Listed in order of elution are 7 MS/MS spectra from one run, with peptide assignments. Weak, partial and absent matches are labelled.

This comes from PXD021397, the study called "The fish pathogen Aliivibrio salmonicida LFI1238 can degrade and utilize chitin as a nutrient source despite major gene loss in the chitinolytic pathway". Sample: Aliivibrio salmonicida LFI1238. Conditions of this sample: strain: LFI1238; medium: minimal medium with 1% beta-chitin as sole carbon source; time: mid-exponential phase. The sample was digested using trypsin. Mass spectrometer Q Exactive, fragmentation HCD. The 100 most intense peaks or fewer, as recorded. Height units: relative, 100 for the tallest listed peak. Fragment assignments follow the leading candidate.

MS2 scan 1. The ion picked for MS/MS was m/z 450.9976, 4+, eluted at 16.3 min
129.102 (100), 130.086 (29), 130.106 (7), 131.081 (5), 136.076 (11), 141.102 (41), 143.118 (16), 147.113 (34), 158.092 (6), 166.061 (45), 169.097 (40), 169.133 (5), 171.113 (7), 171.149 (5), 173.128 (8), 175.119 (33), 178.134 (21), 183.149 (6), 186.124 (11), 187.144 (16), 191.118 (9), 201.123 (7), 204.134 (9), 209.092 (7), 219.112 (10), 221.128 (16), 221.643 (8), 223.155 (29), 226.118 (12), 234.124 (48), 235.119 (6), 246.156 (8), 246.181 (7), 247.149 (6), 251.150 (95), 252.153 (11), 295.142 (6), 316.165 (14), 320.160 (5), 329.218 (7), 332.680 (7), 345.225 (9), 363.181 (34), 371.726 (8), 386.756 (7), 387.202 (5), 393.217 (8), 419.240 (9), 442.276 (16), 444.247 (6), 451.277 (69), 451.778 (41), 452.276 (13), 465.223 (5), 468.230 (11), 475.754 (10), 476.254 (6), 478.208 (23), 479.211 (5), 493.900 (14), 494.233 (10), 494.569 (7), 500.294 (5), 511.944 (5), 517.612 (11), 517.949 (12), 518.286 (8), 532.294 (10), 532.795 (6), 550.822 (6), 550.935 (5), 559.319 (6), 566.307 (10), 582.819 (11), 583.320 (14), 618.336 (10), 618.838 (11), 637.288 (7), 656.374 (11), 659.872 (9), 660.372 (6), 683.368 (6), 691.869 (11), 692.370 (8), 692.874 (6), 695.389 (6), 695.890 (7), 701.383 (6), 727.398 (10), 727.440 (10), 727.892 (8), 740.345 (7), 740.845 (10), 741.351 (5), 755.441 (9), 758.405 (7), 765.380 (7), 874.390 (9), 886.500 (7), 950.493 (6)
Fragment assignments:
147.113 y1 +K
246.181 y2 +V
393.217 y3 +M[Oxidation]
637.288 y5 +ED
765.380 y6 +K
950.493 y7 +K[Carbamidomethyl]
475.754 y7 2+
532.294 y8 2+ +L
582.819 y9 2+ +T
618.336 y10 2+ +A
691.869 y11 2+ +F
517.612 y13 3+ +PA
251.150 b2 +LH
419.240 b4 +PA
566.307 b5 +F
129.102 y1-H2O
130.086 y1-NH3
329.218 y3-CH4SO
444.247 y4-CH4SO
701.383 y6-CH4SO
886.500 y7-CH4SO
500.294 y8-CH4SO 2+
550.822 y9-CH4SO 2+
659.872 y11-CH4SO 2+
223.155 a2
316.165 int. PAF
320.160 int. FAT
387.202 int. PAFA
130.106 y1-H2O isotope
252.153 b2 isotope
476.254 y7 2+ isotope
517.949 y13 3+ isotope
518.286 y13 3+ 2nd isotope
532.795 y8 2+ isotope
583.320 y9 2+ isotope
618.838 y10 2+ isotope
660.372 y11-CH4SO 2+ isotope
692.370 y11 2+ isotope
692.874 y11 2+ 2nd isotope
Proposed peptides: {"LHPAFATLK[Carbamidomethyl]KEDM[Oxidation]VK": "70%", "something else": "30%"}

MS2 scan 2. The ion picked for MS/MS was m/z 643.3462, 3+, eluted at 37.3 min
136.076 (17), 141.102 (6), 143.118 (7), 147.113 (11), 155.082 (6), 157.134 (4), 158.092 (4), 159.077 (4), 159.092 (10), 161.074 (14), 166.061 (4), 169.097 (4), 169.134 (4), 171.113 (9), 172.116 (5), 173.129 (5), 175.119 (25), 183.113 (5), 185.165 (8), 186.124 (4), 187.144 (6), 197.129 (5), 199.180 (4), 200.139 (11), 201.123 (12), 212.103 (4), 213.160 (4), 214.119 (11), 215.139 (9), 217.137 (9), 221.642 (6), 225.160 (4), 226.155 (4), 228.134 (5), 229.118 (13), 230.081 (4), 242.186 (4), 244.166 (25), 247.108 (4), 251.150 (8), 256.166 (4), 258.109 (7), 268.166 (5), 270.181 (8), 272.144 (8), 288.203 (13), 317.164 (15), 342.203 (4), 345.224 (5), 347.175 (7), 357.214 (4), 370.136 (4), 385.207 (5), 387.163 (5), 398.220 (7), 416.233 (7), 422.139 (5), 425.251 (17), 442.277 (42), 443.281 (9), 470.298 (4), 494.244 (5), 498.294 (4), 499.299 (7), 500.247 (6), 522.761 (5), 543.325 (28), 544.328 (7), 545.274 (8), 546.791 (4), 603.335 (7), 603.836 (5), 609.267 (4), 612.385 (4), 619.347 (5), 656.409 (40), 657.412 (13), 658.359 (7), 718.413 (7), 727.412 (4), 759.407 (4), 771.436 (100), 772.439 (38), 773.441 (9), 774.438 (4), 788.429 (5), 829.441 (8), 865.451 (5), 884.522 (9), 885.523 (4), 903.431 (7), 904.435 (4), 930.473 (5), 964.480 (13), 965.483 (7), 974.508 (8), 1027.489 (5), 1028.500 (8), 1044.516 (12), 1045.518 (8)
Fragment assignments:
175.119 y1 +R
288.203 y2 +I
345.224 y3 +G
442.277 y4 +P
221.642 y4 2+
543.325 y5 +T
656.409 y6 +I
771.436 y7 +D
884.522 y8 +I
317.164 b2 +[Carbamidomethyl]-MK
416.233 b3 +V
545.274 b4 +E
658.359 b5 +I
759.407 b6 +T
930.473 b8 +GN
1044.516 b9 +N
522.761 b9 2+
158.092 y1-NH3
425.251 y4-NH3
398.220 b3-H2O
1027.489 b9-NH3
161.074 a1
143.118 int. GI-CO
155.082 int. PG
159.077 int. TG
171.113 int. GI
187.144 int. IT-CO
197.129 int. IT-H2O
200.139 int. NI-CO
201.123 int. VE-CO
215.139 int. IT
228.134 int. NI
229.118 int. VE
268.166 int. PGI
342.203 int. VEI
357.214 int. KVE
387.163 int. TGNN
470.298 int. KVEI
443.281 y4 isotope
544.328 y5 isotope
657.412 y6 isotope
772.439 y7 isotope
773.441 y7 2nd isotope
774.438 y7 3rd isotope
885.523 y8 isotope
1045.518 b9 isotope
Proposed peptides: {"[Carbamidomethyl]-MKVEITGNNIDITPGIR": "35%", "MK[Carbamidomethyl]VEITGNNIDITPGIR": "35%", "something else": "30%"}
The site of the modification is ambiguous.

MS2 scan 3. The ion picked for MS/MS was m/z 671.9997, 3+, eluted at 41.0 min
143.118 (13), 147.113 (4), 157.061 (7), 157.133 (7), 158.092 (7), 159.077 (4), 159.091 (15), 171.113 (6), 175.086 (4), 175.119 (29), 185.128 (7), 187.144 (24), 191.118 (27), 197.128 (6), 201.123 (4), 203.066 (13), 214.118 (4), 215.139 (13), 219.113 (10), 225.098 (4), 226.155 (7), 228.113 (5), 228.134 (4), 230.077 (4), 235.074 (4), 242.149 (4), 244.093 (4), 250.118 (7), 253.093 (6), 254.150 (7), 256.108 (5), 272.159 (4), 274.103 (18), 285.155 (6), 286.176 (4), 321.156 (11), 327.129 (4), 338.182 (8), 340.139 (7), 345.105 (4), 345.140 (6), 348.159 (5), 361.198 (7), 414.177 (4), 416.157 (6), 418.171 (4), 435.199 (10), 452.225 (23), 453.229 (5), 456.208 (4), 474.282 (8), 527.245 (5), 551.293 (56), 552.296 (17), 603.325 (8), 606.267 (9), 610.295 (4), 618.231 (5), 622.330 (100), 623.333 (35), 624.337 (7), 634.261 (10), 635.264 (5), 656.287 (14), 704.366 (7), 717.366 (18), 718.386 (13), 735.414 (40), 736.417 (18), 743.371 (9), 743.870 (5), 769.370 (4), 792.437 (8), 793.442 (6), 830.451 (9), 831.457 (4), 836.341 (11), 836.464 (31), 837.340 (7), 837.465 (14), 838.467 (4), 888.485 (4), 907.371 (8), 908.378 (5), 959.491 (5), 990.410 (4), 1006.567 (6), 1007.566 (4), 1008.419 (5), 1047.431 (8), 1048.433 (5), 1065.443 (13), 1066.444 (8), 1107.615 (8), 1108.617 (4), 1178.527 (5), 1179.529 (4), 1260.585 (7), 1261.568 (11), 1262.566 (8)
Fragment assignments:
175.119 y1 +R
338.182 y2 +Y
452.225 y3 +N
551.293 y4 +V
622.330 y5 +A
735.414 y6 +L
836.464 y7 +T
1006.567 y9 +GL
1107.615 y10 +T
219.113 b2 +AF
634.261 b5 +YDH
836.341 b6 +W[Oxidation]
907.371 b7 +A
1008.419 b8 +T
1065.443 b9 +G
1178.527 b10 +L
158.092 y1-NH3
321.156 y2-NH3
435.199 y3-NH3
718.386 y6-NH3
990.410 b8-H2O
1047.431 b9-H2O
1261.568 b11-H2O
191.118 a2
606.267 a5
143.118 int. GL-CO
157.133 int. LA-CO
159.077 int. TG
171.113 int. GL
185.128 int. LA
187.144 int. LT-CO
197.128 int. LT-H2O
214.118 int. VN
215.139 int. LT
225.098 int. DH-CO
253.093 int. DH
254.150 int. TGL-H2O
272.159 int. TGL
285.155 int. AVN
286.176 int. TLA
340.139 int. HW[Oxidation]
416.157 int. YDH
618.231 int. YDHW[Oxidation]
159.091 immonium W
453.229 y3 isotope
552.296 y4 isotope
623.333 y5 isotope
624.337 y5 2nd isotope
635.264 b5 isotope
736.417 y6 isotope
837.340 b6 isotope
837.465 y7 isotope
838.467 y7 2nd isotope
908.378 b7 isotope
1007.566 y9 isotope
1048.433 b9-H2O isotope
1066.444 b9 isotope
1108.617 y10 isotope
1179.529 b10 isotope
1262.566 b11-H2O isotope
Proposed peptides: {"AFYDHW[Oxidation]ATGLTLAVNYR": "75%", "something else": "25%"}

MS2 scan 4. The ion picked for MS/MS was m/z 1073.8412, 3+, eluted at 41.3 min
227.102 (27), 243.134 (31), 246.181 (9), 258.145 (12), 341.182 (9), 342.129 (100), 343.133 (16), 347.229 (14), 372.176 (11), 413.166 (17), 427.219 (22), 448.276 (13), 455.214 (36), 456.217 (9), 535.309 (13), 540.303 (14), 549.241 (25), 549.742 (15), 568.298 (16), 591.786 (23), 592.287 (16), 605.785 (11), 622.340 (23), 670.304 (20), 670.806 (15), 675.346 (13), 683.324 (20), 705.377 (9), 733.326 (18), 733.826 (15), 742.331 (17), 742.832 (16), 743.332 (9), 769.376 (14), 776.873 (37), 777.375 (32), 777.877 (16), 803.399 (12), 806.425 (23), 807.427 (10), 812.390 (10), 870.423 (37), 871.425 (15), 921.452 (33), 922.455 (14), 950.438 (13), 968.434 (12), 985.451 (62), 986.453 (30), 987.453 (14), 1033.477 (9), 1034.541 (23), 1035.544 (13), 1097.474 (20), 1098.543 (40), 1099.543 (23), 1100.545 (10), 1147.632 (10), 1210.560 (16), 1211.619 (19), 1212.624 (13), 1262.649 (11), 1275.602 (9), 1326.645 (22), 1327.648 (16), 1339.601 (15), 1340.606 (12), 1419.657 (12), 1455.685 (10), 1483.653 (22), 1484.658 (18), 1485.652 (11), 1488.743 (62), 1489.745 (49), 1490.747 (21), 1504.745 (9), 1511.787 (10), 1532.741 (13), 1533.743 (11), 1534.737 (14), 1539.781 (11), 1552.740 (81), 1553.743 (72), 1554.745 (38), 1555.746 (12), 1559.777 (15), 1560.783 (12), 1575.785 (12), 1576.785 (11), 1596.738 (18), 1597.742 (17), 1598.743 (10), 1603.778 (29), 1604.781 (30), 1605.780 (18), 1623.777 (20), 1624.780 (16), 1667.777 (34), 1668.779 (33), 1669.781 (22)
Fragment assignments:
246.181 y2 +VK
347.229 y3 +T
448.276 y4 +T
535.309 y5 +S
622.340 y6 +S
769.376 y7 +M[Oxidation]
870.423 y8 +T
985.451 y9 +D
1098.543 y10 +L
1211.619 y11 +L
1326.645 y12 +D
1455.685 y13 +E
1552.740 y14 +P
776.873 y14 2+
1623.777 y15 +A
812.390 y15 2+
243.134 b2 +LE
372.176 b3 +E
675.346 b5 +FR
803.399 b6 +Q
1097.474 b8 +MM[Dioxidation]
549.241 b8 2+
1210.560 b9 +I
605.785 b9 2+
1339.601 b10 +E
670.304 b10 2+
1483.653 b12 +SG
742.331 b12 2+
1596.738 b13 +I
1667.777 b14 +A
705.377 y7-CH4SO
806.425 y8-CH4SO
921.452 y9-CH4SO
1034.541 y10-CH4SO
1262.649 y12-CH4SO
1488.743 y14-CH4SO
1534.737 y14-H2O
1559.777 y15-CH4SO
733.326 b12-H2O 2+
227.102 int. PE
258.145 int. SGI
342.129 int. PED
413.166 int. APED
455.214 int. PEDL
568.298 int. PEDLL
683.324 int. PEDLLD
343.133 int. PED isotope
456.217 int. PEDL isotope
549.742 b8 2+ isotope
670.806 b10 2+ isotope
733.826 b12-H2O 2+ isotope
742.832 b12 2+ isotope
743.332 b12 2+ 2nd isotope
777.375 y14 2+ isotope
777.877 y14 2+ 2nd isotope
807.427 y8-CH4SO isotope
871.425 y8 isotope
922.455 y9-CH4SO isotope
986.453 y9 isotope
987.453 y9 2nd isotope
1035.544 y10-CH4SO isotope
1099.543 y10 isotope
1100.545 y10 2nd isotope
1212.624 y11 isotope
1327.648 y12 isotope
1340.606 b10 isotope
1484.658 b12 isotope
1485.652 b12 2nd isotope
1489.745 y14-CH4SO isotope
1490.747 y14-CH4SO 2nd isotope
1553.743 y14 isotope
1554.745 y14 2nd isotope
1555.746 y14 3rd isotope
1560.783 y15-CH4SO isotope
1597.742 b13 isotope
1598.743 b13 2nd isotope
1624.780 y15 isotope
1668.779 b14 isotope
1669.781 b14 2nd isotope
Proposed peptides: {"LEEFRQMM[Dioxidation]IESGIAPEDLLDTM[Oxidation]SSTTVK": "55%", "LEEFRQM[Dioxidation]MIESGIAPEDLLDTM[Oxidation]SSTTVK": "35%"}
The site of the modification is ambiguous.

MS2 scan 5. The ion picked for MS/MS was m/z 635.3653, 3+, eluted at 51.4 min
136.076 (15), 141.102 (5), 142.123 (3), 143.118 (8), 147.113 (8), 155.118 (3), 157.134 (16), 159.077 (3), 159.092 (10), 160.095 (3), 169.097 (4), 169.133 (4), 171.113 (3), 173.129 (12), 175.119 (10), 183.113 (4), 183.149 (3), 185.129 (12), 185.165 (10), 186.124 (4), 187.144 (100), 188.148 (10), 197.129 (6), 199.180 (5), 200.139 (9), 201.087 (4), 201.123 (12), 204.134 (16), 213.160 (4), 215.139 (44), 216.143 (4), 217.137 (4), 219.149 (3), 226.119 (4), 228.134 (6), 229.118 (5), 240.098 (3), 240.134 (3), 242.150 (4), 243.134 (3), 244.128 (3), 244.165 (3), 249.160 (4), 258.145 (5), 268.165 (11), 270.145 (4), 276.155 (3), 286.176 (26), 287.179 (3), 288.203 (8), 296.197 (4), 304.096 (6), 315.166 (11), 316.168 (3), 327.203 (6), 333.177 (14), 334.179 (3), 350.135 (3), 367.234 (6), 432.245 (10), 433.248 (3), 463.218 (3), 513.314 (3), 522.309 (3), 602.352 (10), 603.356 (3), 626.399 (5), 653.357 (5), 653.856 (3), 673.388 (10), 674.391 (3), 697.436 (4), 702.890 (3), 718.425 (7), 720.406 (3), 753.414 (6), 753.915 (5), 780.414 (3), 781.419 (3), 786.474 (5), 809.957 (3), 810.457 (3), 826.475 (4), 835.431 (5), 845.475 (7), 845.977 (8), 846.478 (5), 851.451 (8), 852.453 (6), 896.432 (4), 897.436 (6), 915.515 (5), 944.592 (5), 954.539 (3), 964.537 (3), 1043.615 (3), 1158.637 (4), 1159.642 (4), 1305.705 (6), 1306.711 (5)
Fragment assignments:
204.134 y1 +K[Carbamidomethyl]
333.177 y2 +E
432.245 y3 +V
602.352 y5 +GL
673.388 y6 +A
786.474 y7 +L
915.515 y8 +E
1043.615 y9 +K
522.309 y9 2+
1158.637 y10 +D
1305.705 y11 +F
653.357 y11 2+
702.890 y12 2+ +V
753.414 y13 2+ +T
809.957 y14 2+ +I
845.475 y15 2+ +A
215.139 b2 +TL
286.176 b3 +A
186.124 y1-H2O
315.166 y2-H2O
197.129 b2-H2O
268.165 b3-H2O
187.144 a2
143.118 int. GL-CO
157.134 int. LA-CO
171.113 int. GL
173.129 int. TV-CO
183.113 int. TV-H2O
185.129 int. LA
185.165 int. LV-CO
201.123 int. TV
213.160 int. LV
229.118 int. VE
240.134 int. KE-H2O
242.150 int. LAG
243.134 int. EL
244.128 int. DK
258.145 int. KE
463.218 int. TVFD
188.148 a2 isotope
216.143 b2 isotope
287.179 b3 isotope
316.168 y2-H2O isotope
334.179 y2 isotope
433.248 y3 isotope
603.356 y5 isotope
653.856 y11 2+ isotope
674.391 y6 isotope
753.915 y13 2+ isotope
810.457 y14 2+ isotope
845.977 y15 2+ isotope
846.478 y15 2+ 2nd isotope
1159.642 y10 isotope
1306.711 y11 isotope
Proposed peptides: {"TLAITVFDKELAGLVEK[Carbamidomethyl]": "70%", "something else": "30%"}

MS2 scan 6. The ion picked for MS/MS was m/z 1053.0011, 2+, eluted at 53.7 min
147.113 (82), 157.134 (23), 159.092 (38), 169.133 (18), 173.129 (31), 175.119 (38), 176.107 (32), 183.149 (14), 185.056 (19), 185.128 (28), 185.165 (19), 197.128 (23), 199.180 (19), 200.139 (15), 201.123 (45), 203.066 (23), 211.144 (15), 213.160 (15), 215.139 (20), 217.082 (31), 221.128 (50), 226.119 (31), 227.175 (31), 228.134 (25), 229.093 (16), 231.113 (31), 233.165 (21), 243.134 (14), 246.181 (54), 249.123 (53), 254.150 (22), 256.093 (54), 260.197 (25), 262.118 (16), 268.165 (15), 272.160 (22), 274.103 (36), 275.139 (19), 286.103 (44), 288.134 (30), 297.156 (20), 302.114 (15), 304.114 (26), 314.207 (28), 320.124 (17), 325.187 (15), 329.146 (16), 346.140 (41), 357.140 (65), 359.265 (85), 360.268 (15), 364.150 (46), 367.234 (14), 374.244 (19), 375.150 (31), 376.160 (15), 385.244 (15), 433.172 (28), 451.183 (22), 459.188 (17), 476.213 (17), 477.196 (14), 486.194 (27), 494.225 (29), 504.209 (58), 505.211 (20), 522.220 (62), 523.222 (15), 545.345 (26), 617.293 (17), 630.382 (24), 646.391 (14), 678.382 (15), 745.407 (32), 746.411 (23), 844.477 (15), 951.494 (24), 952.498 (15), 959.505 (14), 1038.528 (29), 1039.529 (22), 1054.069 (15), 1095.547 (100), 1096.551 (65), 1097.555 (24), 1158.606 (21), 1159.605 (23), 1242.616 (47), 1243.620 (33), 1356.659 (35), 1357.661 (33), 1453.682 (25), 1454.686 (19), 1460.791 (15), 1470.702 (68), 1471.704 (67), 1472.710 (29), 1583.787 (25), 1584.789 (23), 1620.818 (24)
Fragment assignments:
147.113 y1 +K
246.181 y2 +V
359.265 y3 +L
545.345 y4 +W
646.391 y5 +T
951.494 y7 +SW[Dioxidation]
1038.528 y8 +S
1095.547 y9 +G
1242.616 y10 +F
1356.659 y11 +N
1470.702 y12 +N
1583.787 y13 +I
249.123 b2 +FT
364.150 b3 +D
451.183 b4 +S
522.220 b5 +A
1453.682 y12-NH3
231.113 b2-H2O
346.140 b3-H2O
433.172 b4-H2O
504.209 b5-H2O
617.293 b6-H2O
221.128 a2
494.225 a5
254.150 int. SAI-H2O
256.093 int. DSA-H2O
272.160 int. SAI
274.103 int. DSA
286.103 int. TDS-H2O
304.114 int. TDS
375.150 int. TDSA
376.160 int. NNF
159.092 immonium W
360.268 y3 isotope
505.211 b5-H2O isotope
523.222 b5 isotope
952.498 y7 isotope
1039.529 y8 isotope
1096.551 y9 isotope
1097.555 y9 2nd isotope
1243.620 y10 isotope
1357.661 y11 isotope
1454.686 y12-NH3 isotope
1471.704 y12 isotope
1472.710 y12 2nd isotope
1584.789 y13 isotope
Proposed peptides: {"FTDSAINNFGSSW[Dioxidation]TWLVK": "85%", "something else": "15%"}
Theoretical neutral mass: 2103.9902 Da

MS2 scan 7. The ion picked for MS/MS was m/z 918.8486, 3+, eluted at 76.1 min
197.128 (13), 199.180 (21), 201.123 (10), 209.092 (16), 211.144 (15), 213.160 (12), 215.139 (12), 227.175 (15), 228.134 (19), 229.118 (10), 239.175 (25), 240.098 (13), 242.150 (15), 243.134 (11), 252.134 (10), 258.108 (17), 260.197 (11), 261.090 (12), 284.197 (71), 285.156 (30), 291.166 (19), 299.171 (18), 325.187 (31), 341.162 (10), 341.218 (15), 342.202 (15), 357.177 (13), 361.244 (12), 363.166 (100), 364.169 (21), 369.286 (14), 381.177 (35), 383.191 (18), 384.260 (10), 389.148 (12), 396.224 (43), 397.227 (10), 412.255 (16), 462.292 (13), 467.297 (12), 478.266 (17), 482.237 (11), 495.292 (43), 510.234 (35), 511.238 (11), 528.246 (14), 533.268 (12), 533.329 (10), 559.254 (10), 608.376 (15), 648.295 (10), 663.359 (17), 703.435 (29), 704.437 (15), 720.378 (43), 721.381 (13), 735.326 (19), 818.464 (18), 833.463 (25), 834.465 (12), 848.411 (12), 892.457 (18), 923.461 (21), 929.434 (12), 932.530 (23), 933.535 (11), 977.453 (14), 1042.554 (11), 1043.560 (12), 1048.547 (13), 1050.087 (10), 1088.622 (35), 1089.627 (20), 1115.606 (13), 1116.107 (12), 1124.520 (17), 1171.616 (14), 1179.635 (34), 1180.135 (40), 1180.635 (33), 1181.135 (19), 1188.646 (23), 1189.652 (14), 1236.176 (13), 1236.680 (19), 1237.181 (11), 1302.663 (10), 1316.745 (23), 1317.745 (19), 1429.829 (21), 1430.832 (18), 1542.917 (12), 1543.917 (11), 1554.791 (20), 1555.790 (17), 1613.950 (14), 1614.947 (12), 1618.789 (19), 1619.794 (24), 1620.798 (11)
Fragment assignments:
260.197 y2 +IK
361.244 y3 +T
462.292 y4 +T
533.329 y5 +A
703.435 y7 +GL
818.464 y8 +N[Deamidated]
1188.646 y11 +EQI
1316.745 y12 +K
1429.829 y13 +L
1542.917 y14 +I
1613.950 y15 +A
1050.087 y19 2+
1115.606 y20 2+ +M
1179.635 y22 2+ +GA
1236.176 y23 2+ +I
284.197 b3 +IGI
1171.616 y11-NH3
242.150 int. IGA
341.218 int. GIIG
357.177 int. QEV
389.148 int. MEQ
704.437 y7 isotope
1116.107 y20 2+ isotope
1180.135 y22 2+ isotope
1180.635 y22 2+ 2nd isotope
1181.135 y22 2+ 3rd isotope
1189.652 y11 isotope
1236.680 y23 2+ isotope
1237.181 y23 2+ 2nd isotope
1317.745 y12 isotope
1430.832 y13 isotope
1543.917 y14 isotope
1614.947 y15 isotope
Proposed peptides: {"IGIIGAMEQEVAILKEQIN[Deamidated]GLATTIK": "99%"}
Theoretical neutral mass: 2753.5249 Da